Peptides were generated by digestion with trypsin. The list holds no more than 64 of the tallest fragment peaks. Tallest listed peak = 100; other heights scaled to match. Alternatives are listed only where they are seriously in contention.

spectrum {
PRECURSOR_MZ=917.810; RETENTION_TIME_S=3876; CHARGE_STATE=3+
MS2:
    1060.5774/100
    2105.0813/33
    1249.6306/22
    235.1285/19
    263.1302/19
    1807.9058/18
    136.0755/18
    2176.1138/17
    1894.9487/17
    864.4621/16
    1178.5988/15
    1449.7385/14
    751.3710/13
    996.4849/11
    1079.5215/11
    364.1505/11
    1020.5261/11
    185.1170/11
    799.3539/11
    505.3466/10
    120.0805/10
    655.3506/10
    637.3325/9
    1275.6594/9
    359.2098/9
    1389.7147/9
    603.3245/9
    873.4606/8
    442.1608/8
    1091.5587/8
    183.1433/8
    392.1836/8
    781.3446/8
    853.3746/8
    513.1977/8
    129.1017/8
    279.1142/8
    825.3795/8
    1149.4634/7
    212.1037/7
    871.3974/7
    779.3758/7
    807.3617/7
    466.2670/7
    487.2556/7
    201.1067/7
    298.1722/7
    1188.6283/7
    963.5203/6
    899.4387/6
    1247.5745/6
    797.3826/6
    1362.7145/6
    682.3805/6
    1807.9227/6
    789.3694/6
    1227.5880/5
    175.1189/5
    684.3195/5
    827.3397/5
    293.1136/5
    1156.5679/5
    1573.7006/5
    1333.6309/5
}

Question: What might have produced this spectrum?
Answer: VYEALAPISPNFSIASAFGNVHGVYK
How sure: near certain, 99%

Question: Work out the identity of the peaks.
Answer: {"120.0805": "F immonium", "129.1017": "y1-H2O", "136.0755": "Y immonium", "364.1505": "internal YEA", "392.1836": "b3", "466.2670": "y4", "603.3245": "y5", "873.4606": "y8", "1020.5261": "y9", "1091.5587": "y10", "1178.5988": "y11", "1249.6306": "y12", "1362.7145": "y13", "1389.7147": "b13", "1449.7385": "y14", "1807.9058": "y17", "1894.9487": "y18", "2105.0813": "y20", "2176.1138": "y21"}

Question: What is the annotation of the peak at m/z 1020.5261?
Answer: m/z 1020.5261, ion y9, the last 9 residues (FGNVHGVYK), charge 1+.

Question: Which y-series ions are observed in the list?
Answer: y4, y5, y8, y9, y10, y11, y12, y13, y14, y17, y18, y20 and y21.

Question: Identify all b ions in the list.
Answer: b3 and b13.